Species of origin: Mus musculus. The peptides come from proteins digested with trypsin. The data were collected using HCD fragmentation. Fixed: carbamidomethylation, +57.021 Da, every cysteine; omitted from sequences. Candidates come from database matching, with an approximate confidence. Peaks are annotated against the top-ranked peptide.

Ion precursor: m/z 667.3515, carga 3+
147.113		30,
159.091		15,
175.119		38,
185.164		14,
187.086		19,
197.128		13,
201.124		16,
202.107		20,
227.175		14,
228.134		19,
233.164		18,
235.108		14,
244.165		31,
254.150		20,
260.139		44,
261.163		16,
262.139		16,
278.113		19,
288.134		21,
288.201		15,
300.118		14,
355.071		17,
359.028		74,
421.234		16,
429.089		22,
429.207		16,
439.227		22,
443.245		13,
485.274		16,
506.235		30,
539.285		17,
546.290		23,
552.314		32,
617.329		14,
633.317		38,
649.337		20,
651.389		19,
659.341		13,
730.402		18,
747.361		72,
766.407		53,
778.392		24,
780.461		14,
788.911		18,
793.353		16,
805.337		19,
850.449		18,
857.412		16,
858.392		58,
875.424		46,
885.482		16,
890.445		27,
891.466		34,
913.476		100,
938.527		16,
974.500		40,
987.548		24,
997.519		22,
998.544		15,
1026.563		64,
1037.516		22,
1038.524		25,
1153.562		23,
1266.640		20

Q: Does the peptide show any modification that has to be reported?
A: None to report.

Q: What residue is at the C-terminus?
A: The residue is lysine (K).

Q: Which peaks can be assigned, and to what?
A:
| m/z | ion |
|---|---|
| 147.113 | y1 +K |
| 262.139 | y2 +D |
| 546.290 | y5 +GNL |
| 633.317 | y6 +S |
| 747.361 | y7 +N |
| 875.424 | y8 +Q |
| 974.500 | y9 +V |
| 439.227 | b4 |
| 552.314 | b5 +I |
| 651.389 | b6 +V |
| 766.407 | b7 +D |
| 913.476 | b8 +F |
| 1026.563 | b9 +L |
| 857.412 | y8-H2O |
| 858.392 | y8-NH3 |
| 429.207 | y8-H2O^2 |
| 885.482 | a8 |

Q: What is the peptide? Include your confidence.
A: TSLHIVDFLVQNSGNLDK [0.99]
Further peaks fit a co-eluting peptide: TWPDHGVPSDPGGVLDFLEEVHHK, charge 4, m/z 667.83; its peaks: b2 288.134, y5 649.337, y7 891.466, y9 1153.562, y10 1266.640